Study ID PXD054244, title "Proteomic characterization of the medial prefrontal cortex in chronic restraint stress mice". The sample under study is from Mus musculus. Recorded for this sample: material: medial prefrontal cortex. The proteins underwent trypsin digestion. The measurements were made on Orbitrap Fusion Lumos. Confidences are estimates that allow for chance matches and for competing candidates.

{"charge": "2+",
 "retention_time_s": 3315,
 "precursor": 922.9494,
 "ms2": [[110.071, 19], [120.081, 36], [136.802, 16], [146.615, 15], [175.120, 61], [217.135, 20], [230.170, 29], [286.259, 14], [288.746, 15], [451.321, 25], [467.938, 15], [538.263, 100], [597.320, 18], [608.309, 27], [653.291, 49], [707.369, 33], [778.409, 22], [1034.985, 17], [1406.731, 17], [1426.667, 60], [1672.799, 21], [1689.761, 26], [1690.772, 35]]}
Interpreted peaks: y1 +R 175.120, y4 +SFE 538.263, y5 +D 653.291, b3 +(+304.21)-DGM 608.309, b4 +V 707.369, b5 +A 778.409, immonium F 120.081
Best candidate: (+304.21)-DGMVALWDDSFER
Conf.: confident
Next best: n/a
Chemical formula: C75[13C]7H122N18[15N]2O26S | Mass error: +5.8 ppm | Explained intensity: 48% | Bond coverage: 6 of 12 | Protein: Echinoderm microtubule-associated protein-like 5 (Eml5, Q8BQM8) | Neutral mass: 1843.884 Da | Order not shown by the fragments: D1-M3, L6-D8, S10-E12